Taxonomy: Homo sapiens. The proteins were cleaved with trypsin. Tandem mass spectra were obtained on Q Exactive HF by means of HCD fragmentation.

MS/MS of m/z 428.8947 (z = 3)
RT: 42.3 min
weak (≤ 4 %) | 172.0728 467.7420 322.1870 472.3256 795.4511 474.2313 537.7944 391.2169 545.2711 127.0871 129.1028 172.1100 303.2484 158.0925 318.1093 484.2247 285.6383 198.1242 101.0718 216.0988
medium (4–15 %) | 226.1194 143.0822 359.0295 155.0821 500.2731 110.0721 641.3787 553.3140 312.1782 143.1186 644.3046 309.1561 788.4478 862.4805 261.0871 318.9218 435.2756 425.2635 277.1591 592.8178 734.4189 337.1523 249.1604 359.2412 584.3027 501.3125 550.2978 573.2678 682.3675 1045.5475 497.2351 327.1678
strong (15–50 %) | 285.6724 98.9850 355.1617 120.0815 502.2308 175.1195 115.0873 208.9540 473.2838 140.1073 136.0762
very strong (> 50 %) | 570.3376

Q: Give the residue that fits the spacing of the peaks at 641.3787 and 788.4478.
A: The separation is 147.0691, consistent with phenylalanine (F) at residue mass 147.0684.

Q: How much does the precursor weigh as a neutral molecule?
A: 1283.662 Da [(m/z − 1.00728) × 3].

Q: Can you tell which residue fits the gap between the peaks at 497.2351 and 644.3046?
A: That is a gap of 147.0695, so it matches phenylalanine (F) (residue mass 147.0684).

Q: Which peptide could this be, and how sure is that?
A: AAPGAEFAPNK(+56.03)R
Match probability: 90%
Alternatives: none found

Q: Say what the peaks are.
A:
175.1195	y1 +R
359.2412	y2 +K(+56.03)
473.2838	y3 +N
570.3376	y4 +P
285.6724	y4²⁺
641.3787	y5 +A
788.4478	y6 +F
1045.5475	y9 +GAE
143.0822	b2 +AA
497.2351	b6
644.3046	b7 +F
158.0925	y1-NH3
553.3140	y4-NH3
277.1591	y4-NH3²⁺
115.0873	a2
127.0871	int PG-CO
155.0821	int PG
226.1194	int APG
355.1617	int PGAE
502.2308	int PGAEF
573.2678	int PGAEFA
120.0815	imm F

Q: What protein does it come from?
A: Non-POU domain-containing octamer-binding protein (NONO, Q15233), residues 457 to 468.

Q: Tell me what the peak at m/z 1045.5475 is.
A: The peak at m/z 1045.5475 is assigned to y9, which represents the last 9 residues (GAEFAPNKR), charge 1+.

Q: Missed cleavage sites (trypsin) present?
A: No, none.